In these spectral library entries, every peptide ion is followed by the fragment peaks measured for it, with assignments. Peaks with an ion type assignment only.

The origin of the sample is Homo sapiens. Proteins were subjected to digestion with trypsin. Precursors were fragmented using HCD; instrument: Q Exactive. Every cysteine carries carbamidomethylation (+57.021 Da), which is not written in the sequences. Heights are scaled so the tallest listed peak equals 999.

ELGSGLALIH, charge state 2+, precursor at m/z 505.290
215.1388 999 a2
225.1231 407 b2-H2O
242.1497 114 GLA internal
243.1336 94 b2
251.1503 44 y2-H2O
258.1447 55 LGS internal
269.1603 487 y2
282.1448 82 b3-H2O
298.2129 78 LAL internal
300.1550 48 b3
329.1811 50 SGLA internal
355.2342 190 GLAL internal
369.1763 52 b4-H2O
375.2173 106 y8-H2O++
382.2458 225 y3
426.1966 67 b5-H2O
453.2815 487 y4
566.3663 135 y5
623.3876 288 y6
710.4192 85 y7
749.4261 74 y8-H2O
767.4381 365 y8
Confidence: 99%